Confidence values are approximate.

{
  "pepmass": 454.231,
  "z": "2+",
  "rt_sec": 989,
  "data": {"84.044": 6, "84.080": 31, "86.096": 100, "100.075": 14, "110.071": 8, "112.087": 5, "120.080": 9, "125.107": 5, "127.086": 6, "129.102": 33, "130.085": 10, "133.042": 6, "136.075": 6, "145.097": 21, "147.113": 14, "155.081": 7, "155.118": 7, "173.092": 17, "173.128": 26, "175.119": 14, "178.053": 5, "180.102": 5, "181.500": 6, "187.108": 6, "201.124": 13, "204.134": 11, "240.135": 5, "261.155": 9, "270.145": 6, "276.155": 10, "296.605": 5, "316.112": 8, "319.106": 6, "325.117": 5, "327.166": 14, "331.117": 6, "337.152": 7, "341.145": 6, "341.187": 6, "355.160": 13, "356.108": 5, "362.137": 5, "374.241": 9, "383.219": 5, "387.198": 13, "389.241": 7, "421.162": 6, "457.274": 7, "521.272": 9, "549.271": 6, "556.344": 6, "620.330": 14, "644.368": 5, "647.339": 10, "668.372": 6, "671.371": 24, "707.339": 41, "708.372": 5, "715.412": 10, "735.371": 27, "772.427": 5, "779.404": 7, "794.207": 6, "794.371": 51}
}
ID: ATDVM[+15.9949]LGGK, probability 0.95
Molecular formula: C37H66N10O14S
Calculated mass: 906.4481 Da
Share of listed intensity explained: 44%
Bonds covered: 6 of 8
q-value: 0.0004
Measured neutral mass: 906.447 Da
Residues the ladder does not order: A1-T2, D3-V4
Peak annotations: 86.096: Imm-L/I; 129.102: y1-H2O; 84.080: Imm-K-NH3; 735.371: y7; 671.371: y7-CH4SO; 145.097: a2; 173.092: b2; 147.113: y1; 204.134: y2; 130.085: y1-NH3; 261.155: y3; 374.241: y4; 521.272: y5; 457.274: y5-CH4SO; 155.081: b2-H2O; 556.344: y6-CH4SO; 187.108: y2-NH3; 362.137: int DVM[+15.9949]
Another precursor seems to contribute: LSSAC[+57.0215]IEK, 2+, precursor 454.23. Ions: 201.124: b2; 276.155: y2; 389.241: y3; 549.271: y4; 707.339: y6; 794.371: y7

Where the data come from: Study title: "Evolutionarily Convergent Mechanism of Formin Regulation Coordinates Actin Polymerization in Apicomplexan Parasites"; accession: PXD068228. The sample under study is from Toxoplasma gondii ME49. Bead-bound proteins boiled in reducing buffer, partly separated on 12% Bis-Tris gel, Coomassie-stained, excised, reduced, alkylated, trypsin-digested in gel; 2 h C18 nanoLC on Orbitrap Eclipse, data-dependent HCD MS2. Sample conditions: strain: ME49; extract: in-gel tryptic digest. enzyme=trypsin. The spectra were recorded on Orbitrap Eclipse.